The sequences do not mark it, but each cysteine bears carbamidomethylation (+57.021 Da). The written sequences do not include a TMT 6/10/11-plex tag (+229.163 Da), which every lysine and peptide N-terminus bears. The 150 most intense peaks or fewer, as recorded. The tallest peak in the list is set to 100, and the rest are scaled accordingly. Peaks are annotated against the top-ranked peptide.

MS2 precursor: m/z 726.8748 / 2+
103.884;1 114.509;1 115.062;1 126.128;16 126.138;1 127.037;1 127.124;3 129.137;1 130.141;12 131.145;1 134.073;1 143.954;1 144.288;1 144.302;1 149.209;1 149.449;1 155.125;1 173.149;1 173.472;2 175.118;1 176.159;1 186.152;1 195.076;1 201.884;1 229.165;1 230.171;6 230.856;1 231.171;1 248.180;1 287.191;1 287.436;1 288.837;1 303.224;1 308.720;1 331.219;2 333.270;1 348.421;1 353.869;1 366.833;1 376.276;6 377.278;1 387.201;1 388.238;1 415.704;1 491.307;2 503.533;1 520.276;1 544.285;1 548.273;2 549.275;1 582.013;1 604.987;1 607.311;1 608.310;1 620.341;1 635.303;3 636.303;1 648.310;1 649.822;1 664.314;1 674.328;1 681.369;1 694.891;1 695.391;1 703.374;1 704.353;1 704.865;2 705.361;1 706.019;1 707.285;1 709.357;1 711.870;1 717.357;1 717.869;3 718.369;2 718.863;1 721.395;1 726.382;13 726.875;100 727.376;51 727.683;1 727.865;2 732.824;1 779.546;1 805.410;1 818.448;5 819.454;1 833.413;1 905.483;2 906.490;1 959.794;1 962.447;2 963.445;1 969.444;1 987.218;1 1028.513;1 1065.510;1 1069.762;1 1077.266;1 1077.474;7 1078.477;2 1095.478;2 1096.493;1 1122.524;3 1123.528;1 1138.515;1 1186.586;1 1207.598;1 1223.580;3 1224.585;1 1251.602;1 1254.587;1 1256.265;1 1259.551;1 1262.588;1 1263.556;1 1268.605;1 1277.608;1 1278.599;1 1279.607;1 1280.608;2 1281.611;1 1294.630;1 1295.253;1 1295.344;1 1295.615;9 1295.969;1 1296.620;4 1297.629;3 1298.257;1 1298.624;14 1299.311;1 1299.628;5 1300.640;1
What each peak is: 376.276 y1 +K, 491.307 y2 +D, 620.341 y3 +E, 721.395 y4 +T, 818.448 y5 +P, 905.483 y6 +S, 1065.510 y7 +C, 1122.524 y8 +G, 331.219 b1 +T, 388.238 b2 +G, 548.273 b3 +C, 635.303 b4 +S, 833.413 b6 +PT, 962.447 b7 +E, 1077.474 b8 +D, 303.224 a1, 520.276 a3, 607.311 a4, 805.410 a6, 717.869 prec-H2O^2, 726.875 prec^2, 230.171 whole tag, 126.128 reporter ion, 127.124 reporter ion, 129.137 reporter ion, 130.141 reporter ion, 131.145 reporter ion, 231.171 whole tag iso1, 377.278 y1 iso1, 549.275 b3 iso1, 608.310 a4 iso1, 636.303 b4 iso1, 718.369 prec-H2O^2 iso1, 727.376 prec^2 iso1, 819.454 y5 iso1, 906.490 y6 iso1, 963.445 b7 iso1, 1078.477 b8 iso1, 1123.528 y8 iso1
Peptide: TGCSPTEDK (prob. 99%)
Modifications: only the fixed ones | Calculated monoisotopic mass: 1451.7332 Da | Mass error: +1.3 ppm | Matched intensity: 72% | Cleavages seen: 8 of 8 | From protein: Peptidase S8/S53 domain-containing protein (CHLRE_16g685250v5, A0A2K3CUS3) | Location: 986-994 | Species: Chlamydomonas reinhardtii

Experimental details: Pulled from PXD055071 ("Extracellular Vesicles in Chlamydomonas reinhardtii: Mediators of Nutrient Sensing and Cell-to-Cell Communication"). Sample source (organism): Chlamydomonas reinhardtii. The protease used was trypsin. Spectra were acquired by HCD fragmentation; the instrument was Orbitrap Fusion.